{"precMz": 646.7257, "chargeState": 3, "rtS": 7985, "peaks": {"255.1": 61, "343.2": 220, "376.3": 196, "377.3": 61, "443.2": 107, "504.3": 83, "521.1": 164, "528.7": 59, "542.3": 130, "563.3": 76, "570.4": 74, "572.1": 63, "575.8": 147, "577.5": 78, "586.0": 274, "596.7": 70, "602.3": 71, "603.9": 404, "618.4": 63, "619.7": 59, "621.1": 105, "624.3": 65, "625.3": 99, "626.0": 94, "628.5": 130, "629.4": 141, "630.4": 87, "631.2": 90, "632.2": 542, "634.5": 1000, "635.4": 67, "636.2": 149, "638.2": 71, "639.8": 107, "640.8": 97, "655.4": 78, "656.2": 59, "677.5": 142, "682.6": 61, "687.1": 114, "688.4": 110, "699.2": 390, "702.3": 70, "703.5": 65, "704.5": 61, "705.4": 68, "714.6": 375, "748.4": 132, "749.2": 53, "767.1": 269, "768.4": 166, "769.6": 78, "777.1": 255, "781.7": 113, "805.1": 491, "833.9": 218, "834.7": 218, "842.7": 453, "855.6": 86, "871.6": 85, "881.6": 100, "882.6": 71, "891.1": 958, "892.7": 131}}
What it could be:
  [TMT6plex]-FWRPQLLLLVGNPR | confident, 99%
Modifications: a TMT 6/10/11-plex tag on the N-terminus
Molecular formula: C90[13C]4H149N24[15N]O19
Bond coverage: 9 of 13
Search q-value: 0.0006
Protein: Solute carrier family 12 member 9 (SLC12A9, Q9BXP2)
Taxon: Homo sapiens
Marked peaks: y4+ 443.2, y5+ 542.3, y6+ 655.4, y7+ 768.4, y8+ 881.6, y12++ 688.4, y13++ 781.7, b2+ 563.3, b7++ 586.0, b9++ 699.2, b10++ 748.4, b11++ 777.1, b12++ 833.9, y7+ isotope 769.6

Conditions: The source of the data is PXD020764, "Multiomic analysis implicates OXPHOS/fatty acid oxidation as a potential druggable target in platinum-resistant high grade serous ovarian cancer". The sample was sourced from Homo sapiens. Sample conditions: material: cells; health: high grade serous ovarian cancer; extract: acetyl-lysine peptide enrichment (acetylome); multiplexed conditions: cell line pairs (platinum-sensitive and resistant), carboplatin 8 h, 24 h or vehicle, plus bridge channel. The peptides result from digestion with trypsin. Instrument = Orbitrap Fusion; fragmentation = CID. Fragments were measured at unit resolution, so match them within 0.5 m/z.